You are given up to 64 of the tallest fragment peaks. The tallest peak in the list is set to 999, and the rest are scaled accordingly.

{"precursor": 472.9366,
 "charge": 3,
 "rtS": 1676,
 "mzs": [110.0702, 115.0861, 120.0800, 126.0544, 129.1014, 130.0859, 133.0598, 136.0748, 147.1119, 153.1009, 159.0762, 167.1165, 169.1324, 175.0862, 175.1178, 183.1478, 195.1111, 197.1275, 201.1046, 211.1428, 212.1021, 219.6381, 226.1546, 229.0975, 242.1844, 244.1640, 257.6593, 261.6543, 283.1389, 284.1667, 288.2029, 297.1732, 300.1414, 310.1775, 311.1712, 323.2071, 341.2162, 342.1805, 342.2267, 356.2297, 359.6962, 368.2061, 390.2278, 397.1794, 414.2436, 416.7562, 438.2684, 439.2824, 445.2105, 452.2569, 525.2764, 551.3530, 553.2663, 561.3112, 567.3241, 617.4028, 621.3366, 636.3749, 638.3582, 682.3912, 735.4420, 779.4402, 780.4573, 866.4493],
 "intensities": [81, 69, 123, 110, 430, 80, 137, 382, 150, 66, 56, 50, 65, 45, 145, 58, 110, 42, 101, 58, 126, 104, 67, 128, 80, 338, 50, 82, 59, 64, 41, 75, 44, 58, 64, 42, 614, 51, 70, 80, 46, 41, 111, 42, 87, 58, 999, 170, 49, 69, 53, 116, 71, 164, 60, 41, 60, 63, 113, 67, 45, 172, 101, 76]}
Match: LKNPNAPMLPPPK
Probability correct: 99%
Modified residues: none; Bond coverage: 10 of 12; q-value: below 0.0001; Protein: U2 snRNP-associated SURP motif-containing protein (U2SURP, O15042); Residues: 391-403; Precursor neutral mass: 1415.788 Da; Stretches of unproven order: L1-K2, P4-N5
Annotation: 129.1014 [y1-H2O]; 130.0859 [y1-NH3]; 147.1119 [y1]; 167.1165 [int PP-CO]; 183.1478 [int LP-CO]; 195.1111 [int PP]; 201.1046 [int PM-CO]; 211.1428 [int LP]; 212.1021 [int NP]; 219.6381 [y4++]; 226.1546 [y2-H2O]; 229.0975 [int PM]; 242.1844 [b2]; 244.1640 [y2]; 283.1389 [int PNA]; 284.1667 [b5++]; 311.1712 [b6-NH3++]; 323.2071 [y3-H2O]; 341.2162 [y3]; 342.1805 [int PML]; 356.2297 [b3]; 359.6962 [b7-NH3++]; 368.2061 [b7++]; 390.2278 [y7++]; 397.1794 [int NPNA]; 438.2684 [y4]; 551.3530 [y5]; 567.3241 [b5]; 621.3366 [b6-NH3]; 638.3582 [b6]; 682.3912 [y6]; 779.4402 [y7]; 866.4493 [b8]

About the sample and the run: Sample from Homo sapiens. Proteins were proteolysed with trypsin. Instrument: Orbitrap Exploris 480 (fragmentation by HCD).